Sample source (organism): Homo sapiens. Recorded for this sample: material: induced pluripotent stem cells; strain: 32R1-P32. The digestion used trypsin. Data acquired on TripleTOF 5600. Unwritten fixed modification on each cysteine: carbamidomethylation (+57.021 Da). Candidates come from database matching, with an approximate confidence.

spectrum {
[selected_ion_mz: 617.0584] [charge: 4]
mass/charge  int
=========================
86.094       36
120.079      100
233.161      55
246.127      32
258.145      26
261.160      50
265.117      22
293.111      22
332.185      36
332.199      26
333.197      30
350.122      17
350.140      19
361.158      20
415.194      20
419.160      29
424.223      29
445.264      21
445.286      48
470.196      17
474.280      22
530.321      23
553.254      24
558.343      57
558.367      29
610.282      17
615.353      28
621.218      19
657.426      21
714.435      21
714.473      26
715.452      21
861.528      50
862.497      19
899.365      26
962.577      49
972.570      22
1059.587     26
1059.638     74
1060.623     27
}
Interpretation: FIYEGSSDFSCLPTFGVIIGQK
Chance of being right: 0.90
Formula: C114H169N25O34S | Calculated mass: 2464.1984 Da | Error: +2.4 ppm | Bonds covered: 11 of 21 | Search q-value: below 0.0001 | From protein: Peroxisomal multifunctional enzyme type 2 (HSD17B4, P51659) | Organism: Homo sapiens | Observed mass: 2464.204 Da
Labelled peaks: 86.094 [imm. L/I] | 120.079 [imm. F] | 233.161 [a2] | 258.145 [y2-NH3] | 261.160 [b2] | 332.199 [y3] | 350.140 [internal YEG] | 361.158 [internal SCL] | 424.223 [b3] | 445.286 [y4] | 530.321 [y10^2+] | 558.367 [y5] | 610.282 [b5] | 615.353 [internal PTFGVI] | 657.426 [y6] | 861.528 [y8] | 899.365 [b8] | 962.577 [y9] | 1059.638 [y10]